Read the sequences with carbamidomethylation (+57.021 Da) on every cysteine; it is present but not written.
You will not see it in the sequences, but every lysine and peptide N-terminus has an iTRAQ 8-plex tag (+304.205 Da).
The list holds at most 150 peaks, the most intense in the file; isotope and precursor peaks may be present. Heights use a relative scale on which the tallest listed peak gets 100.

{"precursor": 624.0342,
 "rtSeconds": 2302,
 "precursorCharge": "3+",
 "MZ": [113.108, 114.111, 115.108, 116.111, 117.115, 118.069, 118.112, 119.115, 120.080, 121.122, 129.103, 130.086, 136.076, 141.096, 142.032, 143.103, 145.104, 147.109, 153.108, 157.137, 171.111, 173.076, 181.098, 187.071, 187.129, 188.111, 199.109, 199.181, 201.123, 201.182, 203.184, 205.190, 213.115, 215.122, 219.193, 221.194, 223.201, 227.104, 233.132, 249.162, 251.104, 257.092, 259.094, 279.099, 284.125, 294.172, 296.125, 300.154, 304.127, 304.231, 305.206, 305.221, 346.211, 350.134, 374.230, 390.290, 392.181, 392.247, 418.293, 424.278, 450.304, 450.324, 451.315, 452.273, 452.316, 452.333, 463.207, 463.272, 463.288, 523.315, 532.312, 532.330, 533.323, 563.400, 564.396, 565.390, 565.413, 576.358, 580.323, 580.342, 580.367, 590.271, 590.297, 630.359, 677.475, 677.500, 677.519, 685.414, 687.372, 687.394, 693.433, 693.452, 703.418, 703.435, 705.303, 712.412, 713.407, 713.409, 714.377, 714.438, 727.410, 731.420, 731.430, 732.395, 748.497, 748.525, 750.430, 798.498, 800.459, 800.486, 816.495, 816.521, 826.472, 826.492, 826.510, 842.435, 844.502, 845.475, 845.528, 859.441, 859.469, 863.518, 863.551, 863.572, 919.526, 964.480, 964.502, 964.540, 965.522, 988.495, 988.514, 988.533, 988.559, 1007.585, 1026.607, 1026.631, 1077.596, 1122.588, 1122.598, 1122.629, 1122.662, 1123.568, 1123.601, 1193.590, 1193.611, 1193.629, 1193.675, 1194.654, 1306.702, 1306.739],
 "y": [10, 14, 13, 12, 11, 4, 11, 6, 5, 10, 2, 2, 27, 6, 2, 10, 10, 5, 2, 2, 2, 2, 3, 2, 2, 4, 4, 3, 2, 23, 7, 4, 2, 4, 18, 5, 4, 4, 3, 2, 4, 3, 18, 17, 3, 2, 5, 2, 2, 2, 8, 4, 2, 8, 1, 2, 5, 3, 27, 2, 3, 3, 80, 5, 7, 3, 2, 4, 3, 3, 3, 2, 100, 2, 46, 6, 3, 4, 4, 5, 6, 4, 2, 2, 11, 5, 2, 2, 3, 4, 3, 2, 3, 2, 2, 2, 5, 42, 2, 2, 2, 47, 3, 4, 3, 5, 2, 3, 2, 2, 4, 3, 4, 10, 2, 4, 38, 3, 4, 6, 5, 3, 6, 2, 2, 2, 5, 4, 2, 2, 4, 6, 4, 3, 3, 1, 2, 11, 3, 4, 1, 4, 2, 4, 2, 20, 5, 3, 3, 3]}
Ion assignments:
  113.108 reporter
  114.111 reporter
  115.108 reporter
  116.111 reporter
  117.115 reporter
  118.112 reporter
  119.115 reporter
  121.122 reporter
  136.076 imm Y
  187.071 int(DA)
  300.154 int(DAL)
  350.134 int(YDA)
  392.181 int(IYD)
  418.293 b1
  451.315 y1
  452.316 y1 isotope
  533.323 b2
  564.396 y2
  677.475 y3
  713.409 b4-H2O
  731.420 b4
  748.525 y4
  826.492 b5-H2O
  844.502 b5
  845.528 y5-H2O
  863.551 y5
  1007.585 b6
  1026.607 y6
  1122.598 b7
  1122.662 y7-NH3
  1193.629 b8
  1306.702 b9
Suggested sequence: LDPTIYDALIK (confident)
Elemental formula: C73[13C]14H144N18[15N]2O24; Precursor error: -14.2 ppm; Explained intensity: 56%; Bond coverage: 9 of 10; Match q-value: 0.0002; Residues the ladder does not order: P3-T4

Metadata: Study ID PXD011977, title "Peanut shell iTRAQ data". This one is from Arachis hypogaea. Sample conditions: run type: fraction series; material: shell; extract: high-pH reversed-phase peptide fraction; itraq channels: mixed treatment conditions. Proteins were subjected to digestion with trypsin. Analysis was carried out on TripleTOF 5600.